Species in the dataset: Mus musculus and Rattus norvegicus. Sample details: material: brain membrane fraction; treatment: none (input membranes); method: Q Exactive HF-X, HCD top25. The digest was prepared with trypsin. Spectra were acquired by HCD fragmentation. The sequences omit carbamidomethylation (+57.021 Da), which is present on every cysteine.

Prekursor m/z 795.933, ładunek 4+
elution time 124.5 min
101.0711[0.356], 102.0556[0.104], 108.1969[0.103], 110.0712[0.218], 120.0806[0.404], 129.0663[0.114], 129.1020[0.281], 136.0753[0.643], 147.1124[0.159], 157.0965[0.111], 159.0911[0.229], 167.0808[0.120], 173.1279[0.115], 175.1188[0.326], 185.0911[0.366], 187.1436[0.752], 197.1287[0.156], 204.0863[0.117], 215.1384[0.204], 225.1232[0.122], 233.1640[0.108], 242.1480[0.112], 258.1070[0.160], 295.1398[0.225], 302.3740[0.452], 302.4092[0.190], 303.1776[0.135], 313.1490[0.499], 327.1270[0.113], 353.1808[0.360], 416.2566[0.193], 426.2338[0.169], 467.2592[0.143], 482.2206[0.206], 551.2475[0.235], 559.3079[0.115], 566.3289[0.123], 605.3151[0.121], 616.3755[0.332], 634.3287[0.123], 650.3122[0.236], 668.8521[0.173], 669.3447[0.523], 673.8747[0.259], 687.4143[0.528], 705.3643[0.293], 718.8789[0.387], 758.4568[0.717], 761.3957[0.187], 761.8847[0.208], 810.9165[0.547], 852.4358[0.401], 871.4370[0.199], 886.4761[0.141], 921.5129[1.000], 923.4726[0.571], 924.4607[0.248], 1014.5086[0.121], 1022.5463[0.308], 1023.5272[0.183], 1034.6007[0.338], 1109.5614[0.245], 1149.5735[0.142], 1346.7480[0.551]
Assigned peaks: 175.12 (y1), 303.18 (y2), 416.26 (y3), 616.38 (y5), 687.41 (y6), 758.46 (y7), 921.51 (y8), 1034.60 (y9), 1346.75 (y12), 673.87 (y12^2), 215.14 (b2), 197.13 (b2-H2O), 187.14 (a2), 242.15 (int LAG), 295.14 (int PSQ-H2O), 313.15 (int PSQ), 426.23 (int PSQL), 467.26 (int PLAGQ), 566.33 (int PLAGQV), 101.07 (imm Q), 102.06 (imm E), 110.07 (imm H), 136.08 (imm Y)
Best match: TLPSPPPEEAHLPLAGQVPSQLYAASLLQR
Conf.: probable, 90%
Modified residues: none; Elemental formula: C144H230N38O43; Share of listed intensity explained: 46%; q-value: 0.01; Neutral mass: 3179.703 Da; Order not fixed by the main ion series: T1-L2, P3-V18, P19-Q21, S26-L27